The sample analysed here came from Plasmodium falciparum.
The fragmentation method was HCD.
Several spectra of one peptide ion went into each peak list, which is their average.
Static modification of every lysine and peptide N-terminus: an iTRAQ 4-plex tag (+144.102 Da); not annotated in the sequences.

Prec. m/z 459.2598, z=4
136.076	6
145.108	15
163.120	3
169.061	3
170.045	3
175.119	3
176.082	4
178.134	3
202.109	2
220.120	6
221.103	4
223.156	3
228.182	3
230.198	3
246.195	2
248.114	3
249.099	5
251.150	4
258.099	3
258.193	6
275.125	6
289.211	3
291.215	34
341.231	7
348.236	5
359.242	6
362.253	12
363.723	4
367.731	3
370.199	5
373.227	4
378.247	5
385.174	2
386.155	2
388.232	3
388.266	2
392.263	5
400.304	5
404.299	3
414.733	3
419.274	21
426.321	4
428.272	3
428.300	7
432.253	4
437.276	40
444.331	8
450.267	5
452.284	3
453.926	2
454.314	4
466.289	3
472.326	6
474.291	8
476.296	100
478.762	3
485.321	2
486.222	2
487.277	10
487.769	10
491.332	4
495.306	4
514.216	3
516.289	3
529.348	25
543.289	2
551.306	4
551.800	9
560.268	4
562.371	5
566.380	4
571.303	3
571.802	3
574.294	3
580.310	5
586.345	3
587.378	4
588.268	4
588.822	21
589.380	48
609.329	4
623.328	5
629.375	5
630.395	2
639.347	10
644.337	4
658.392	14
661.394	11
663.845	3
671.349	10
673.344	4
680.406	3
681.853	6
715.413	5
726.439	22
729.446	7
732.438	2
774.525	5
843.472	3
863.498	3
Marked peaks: 291.22: y1 +K, 362.25: y2 +A, 419.27: y3 +G, 476.30: y4 +G, 589.38: y5 +L, 726.44: y6 +H, 363.72: y6²⁺, 863.50: y7 +H, 432.25: y7²⁺, 588.82: y10²⁺ +GQQ, 681.85: y12²⁺ +GE, 258.19: b1 +L, 359.24: b2 +T, 472.33: b3 +I, 529.35: b4 +G, 658.39: b5 +E, 715.41: b6 +G, 843.47: b7 +Q, 623.33: b10²⁺ +QHH, 487.77: y8-NH3²⁺, 551.80: y9-NH3²⁺, 580.31: y10-NH3²⁺, 644.34: y11-H2O²⁺, 673.34: y12-NH3²⁺, 341.23: b2-H2O, 454.31: b3-H2O, 230.20: a1, 444.33: a3, 630.40: a5, 223.16: int(HL-CO), 251.15: int(HL), 275.13: int(HH), 145.11: intact tag
Proposed peptide: LTIGEGQQHHLGGAK
Conf.: 99%
Not ruled out: none in contention
PTMs: only the fixed ones; Share of listed intensity explained: 58%; Bond coverage: 14 of 14